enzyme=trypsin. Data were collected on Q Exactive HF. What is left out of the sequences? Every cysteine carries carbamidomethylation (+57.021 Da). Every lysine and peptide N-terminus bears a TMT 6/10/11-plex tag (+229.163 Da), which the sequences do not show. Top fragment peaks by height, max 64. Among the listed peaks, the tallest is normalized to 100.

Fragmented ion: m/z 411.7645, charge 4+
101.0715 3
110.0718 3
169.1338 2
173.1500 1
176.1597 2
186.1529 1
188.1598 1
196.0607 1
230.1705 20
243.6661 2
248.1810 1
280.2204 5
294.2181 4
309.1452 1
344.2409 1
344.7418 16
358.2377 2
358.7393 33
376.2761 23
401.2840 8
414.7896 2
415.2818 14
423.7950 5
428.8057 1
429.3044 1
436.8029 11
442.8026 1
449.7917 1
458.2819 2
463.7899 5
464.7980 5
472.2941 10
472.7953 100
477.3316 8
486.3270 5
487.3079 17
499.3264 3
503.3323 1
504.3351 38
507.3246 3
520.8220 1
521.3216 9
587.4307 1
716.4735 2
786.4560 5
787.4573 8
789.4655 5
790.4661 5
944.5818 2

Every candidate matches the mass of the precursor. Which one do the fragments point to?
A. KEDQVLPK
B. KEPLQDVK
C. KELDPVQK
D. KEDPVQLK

(C)

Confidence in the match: firm
Assigned peaks:
mz,ion
101.0715,Imm-Q
230.1705,whole tag
294.2181,b1++
358.7393,b2++
376.2761,y1
415.2818,b3++
463.7899,b4-H2O++
472.7953,b4++
486.3270,y2-H2O
487.3079,y2-NH3
504.3351,y2
521.3216,b5++
587.4307,b1
716.4735,b2
944.5818,b4